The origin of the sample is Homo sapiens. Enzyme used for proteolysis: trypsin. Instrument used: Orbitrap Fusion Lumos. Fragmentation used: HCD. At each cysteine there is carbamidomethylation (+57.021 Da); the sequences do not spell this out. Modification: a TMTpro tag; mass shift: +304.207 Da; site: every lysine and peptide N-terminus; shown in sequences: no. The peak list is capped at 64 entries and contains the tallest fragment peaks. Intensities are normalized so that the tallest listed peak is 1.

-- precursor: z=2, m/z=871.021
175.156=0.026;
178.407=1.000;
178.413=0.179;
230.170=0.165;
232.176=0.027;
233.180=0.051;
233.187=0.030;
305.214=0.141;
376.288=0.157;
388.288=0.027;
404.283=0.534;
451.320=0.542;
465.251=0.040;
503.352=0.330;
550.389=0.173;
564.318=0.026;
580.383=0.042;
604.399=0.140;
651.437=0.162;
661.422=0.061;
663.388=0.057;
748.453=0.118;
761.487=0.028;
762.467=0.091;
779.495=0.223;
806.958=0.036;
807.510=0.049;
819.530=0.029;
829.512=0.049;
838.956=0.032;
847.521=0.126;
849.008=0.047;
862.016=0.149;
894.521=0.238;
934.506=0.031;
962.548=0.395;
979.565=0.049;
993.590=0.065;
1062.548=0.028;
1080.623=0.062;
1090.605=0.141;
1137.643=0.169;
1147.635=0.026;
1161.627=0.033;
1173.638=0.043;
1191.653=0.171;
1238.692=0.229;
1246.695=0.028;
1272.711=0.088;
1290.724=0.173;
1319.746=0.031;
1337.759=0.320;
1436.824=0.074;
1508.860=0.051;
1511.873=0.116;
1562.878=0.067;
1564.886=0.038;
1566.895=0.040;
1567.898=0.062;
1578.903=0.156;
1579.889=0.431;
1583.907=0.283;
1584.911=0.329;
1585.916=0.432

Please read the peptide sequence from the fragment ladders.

For precursor m/z 871.021 and charge 2+: neutral mass 1740.027 Da.

y ladder, read from the C-terminal end, beginning with water plus a proton (19.018):
y1 451.320: +432.302 = K(+304.21)
y2 550.389: +99.069 = V
y3 651.437: +101.048 = T
y4 779.495: +128.058 = Q
y5 894.521: +115.026 = D
y6 993.590: +99.069 = V
y7 1080.623: +87.033 = S
y8 1137.643: +57.020 = G
y9 1238.692: +101.049 = T
y10 1337.759: +99.067 = V
Spacing between the final y ion and MH+: 403.28 = V with the terminal +304.21

b ladder from the N-terminus, baseline proton = 1.007:
b1 404.283: +403.276 = V with the terminal +304.21
b2 503.352: +99.069 = V
b3 604.399: +101.047 = T
b4 661.422: +57.023 = G
b5 748.453: +87.031 = S
b6 847.521: +99.068 = V
b7 962.548: +115.027 = D
b8 1090.605: +128.057 = Q
b9 1191.653: +101.048 = T
b10 1290.724: +99.071 = V
Interval from the last b ion to the full peptide (MH+ less H2O): 432.30 = K(+304.21)

Assigned peptide VVTGSVDQTVK, theoretical mass 1740.028 Da.

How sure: firm, 99%
Ion assignments:
ion	m/z
y1	451.320
b1	404.283
b7	962.548
b2	503.352
y10	1337.759
y5	894.521
y9	1238.692
y4	779.495
y2	550.389
b10	1290.724
b9	1191.653
y8	1137.643
y3	651.437
a1	376.288
parent-H2O^2	862.016
b8	1090.605
cleaved tag	305.214
b3	604.399
b6	847.521
b5	748.453
y4-NH3	762.467
b10-H2O	1272.711
y6	993.590
y7	1080.623
b4	661.422
b6-H2O	829.512
b9-H2O	1173.638
y10-H2O	1319.746
a6	819.530
y4-H2O	761.487